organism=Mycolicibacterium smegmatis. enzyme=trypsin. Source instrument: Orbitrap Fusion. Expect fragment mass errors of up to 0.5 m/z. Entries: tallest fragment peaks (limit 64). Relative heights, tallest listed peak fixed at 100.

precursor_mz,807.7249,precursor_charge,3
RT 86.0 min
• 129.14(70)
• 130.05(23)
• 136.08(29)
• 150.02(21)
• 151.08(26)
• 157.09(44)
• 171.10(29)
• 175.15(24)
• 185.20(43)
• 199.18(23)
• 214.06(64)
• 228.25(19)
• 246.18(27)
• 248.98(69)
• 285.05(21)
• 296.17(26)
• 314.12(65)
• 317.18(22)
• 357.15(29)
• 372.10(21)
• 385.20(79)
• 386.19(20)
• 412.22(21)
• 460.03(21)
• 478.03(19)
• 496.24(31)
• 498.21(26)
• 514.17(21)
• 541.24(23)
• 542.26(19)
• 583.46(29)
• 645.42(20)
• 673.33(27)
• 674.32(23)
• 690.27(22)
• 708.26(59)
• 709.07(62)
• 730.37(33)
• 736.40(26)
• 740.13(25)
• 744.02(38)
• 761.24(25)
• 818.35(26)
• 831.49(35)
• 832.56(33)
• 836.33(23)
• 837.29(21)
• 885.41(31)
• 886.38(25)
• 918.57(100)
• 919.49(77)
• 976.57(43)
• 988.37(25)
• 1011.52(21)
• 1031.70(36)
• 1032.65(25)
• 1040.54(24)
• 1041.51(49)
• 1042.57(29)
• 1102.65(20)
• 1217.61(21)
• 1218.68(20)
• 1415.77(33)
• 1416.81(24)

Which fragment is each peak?
y(2) +VK at 246.18 | y(4) +HL at 496.24 | y(5) +S at 583.46 | y(6) +F at 730.37 | y(7) +T at 831.49 | y(8) +S at 918.57 | y(8)++ at 460.03 | y(9) +L at 1031.70 | y(10) +A at 1102.65 | y(11) +D at 1217.61 | y(13) +PT at 1415.77 | y(14)++ +A at 744.02 | b(2) +TM[Oxidation] at 248.98 | b(9) at 836.33 | y(1)-H2O at 129.14 | y(2)-H2O at 228.25 | b(7)-H2O at 690.27 | b(8)-H2O at 761.24 | b(9)-H2O at 818.35 | b(11)-H2O at 988.37 | b(7) or y(13)++ at 708.26 | y(9) M+1 at 1032.65 | y(11) M+1 at 1218.68 | y(13) M+1 at 1416.81

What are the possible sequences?
TM[Oxidation]TDGEGAGVAPTDALSTFSHLVK (confidence 0.99)